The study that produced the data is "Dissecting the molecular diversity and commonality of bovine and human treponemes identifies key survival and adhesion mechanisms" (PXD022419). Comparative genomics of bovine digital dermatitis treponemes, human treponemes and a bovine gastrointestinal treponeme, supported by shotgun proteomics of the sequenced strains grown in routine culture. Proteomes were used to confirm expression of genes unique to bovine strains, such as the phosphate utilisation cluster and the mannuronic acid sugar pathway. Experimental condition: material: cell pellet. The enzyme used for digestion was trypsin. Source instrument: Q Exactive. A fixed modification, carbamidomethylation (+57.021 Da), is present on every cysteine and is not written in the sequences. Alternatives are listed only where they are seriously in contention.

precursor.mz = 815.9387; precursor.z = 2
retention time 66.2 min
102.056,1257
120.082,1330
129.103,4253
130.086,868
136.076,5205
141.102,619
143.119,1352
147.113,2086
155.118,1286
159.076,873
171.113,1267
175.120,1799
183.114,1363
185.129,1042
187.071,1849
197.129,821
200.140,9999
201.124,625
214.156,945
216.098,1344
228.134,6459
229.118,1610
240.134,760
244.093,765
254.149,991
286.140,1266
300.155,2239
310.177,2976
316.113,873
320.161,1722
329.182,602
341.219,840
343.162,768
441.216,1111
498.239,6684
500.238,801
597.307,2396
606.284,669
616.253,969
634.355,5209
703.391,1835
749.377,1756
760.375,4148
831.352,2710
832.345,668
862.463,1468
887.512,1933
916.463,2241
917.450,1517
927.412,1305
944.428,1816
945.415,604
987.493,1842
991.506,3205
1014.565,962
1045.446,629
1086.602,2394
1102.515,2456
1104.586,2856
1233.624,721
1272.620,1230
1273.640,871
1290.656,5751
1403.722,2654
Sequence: NIIGELELDGTLTSR
Probability: 99%
Alternatives: none
Mods: none
Chemical formula: C69H119N19O26
Mass error: +3.4 ppm
Explained intensity: 39%
Measured neutral mass: 1629.863 Da
Annotation:
102.056 → E immonium
175.120 → y1
200.140 → a2
228.134 → b2
286.140 → internal LDG
300.155 → internal IGE
341.219 → b3
634.355 → y6
749.377 → y7
862.463 → y8
991.506 → y9
1104.586 → y10
1233.624 → y11
1272.620 → y12-H2O
1273.640 → y12-NH3
1290.656 → y12
1403.722 → y13
Probable co-eluting peptide: GDKEDATNLVEGLDAGVYVGMYK (3+), giving y1 147.113, y2 310.177, y3 441.216, y4 498.239, y5 597.307, b6 616.253, y6 760.375, b8 831.352, y8 916.463, b9 944.428, y9 987.493